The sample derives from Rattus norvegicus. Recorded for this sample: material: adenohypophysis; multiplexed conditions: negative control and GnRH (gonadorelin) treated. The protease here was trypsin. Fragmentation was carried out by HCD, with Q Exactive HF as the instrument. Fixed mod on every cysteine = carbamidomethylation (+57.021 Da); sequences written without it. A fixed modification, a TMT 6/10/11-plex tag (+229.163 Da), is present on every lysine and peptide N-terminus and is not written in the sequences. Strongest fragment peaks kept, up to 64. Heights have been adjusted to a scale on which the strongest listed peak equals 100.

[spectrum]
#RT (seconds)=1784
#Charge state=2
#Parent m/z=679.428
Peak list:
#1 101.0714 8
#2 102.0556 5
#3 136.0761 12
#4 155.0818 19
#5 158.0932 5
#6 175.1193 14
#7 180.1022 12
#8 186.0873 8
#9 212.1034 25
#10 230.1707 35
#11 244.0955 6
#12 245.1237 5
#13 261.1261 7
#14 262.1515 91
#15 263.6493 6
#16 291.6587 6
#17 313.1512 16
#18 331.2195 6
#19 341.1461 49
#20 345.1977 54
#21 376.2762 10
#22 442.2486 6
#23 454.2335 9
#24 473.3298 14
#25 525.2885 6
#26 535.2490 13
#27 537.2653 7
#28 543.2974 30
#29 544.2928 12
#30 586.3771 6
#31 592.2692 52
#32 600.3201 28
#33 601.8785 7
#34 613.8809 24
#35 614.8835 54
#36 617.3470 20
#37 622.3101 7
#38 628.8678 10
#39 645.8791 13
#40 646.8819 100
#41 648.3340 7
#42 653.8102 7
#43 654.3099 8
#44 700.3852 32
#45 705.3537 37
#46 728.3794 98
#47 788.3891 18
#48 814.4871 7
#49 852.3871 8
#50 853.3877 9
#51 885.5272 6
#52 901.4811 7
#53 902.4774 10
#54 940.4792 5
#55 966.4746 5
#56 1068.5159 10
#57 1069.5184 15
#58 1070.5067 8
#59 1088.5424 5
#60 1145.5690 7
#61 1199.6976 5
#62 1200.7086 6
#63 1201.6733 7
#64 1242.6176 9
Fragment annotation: immonium E 102.0556, whole tag 230.1707, b1 331.2195, y1 376.2762, y2 473.3298, b4 586.3771, b6 814.4871, b7 885.5272
Putative peptide: TVGVVEAPK
ID confidence: fairly high, 90%
Modified residues: only the fixed ones
Calculated mass: 1356.8382 Da
Explained intensity: 8%
Source protein: Senataxin (Setx, A0A8I5ZYQ6)
Location: 1305-1313
Taxon: Rattus norvegicus
Measured neutral mass: 1356.841 Da
Order not shown by the fragments: V2-V4, V5-E6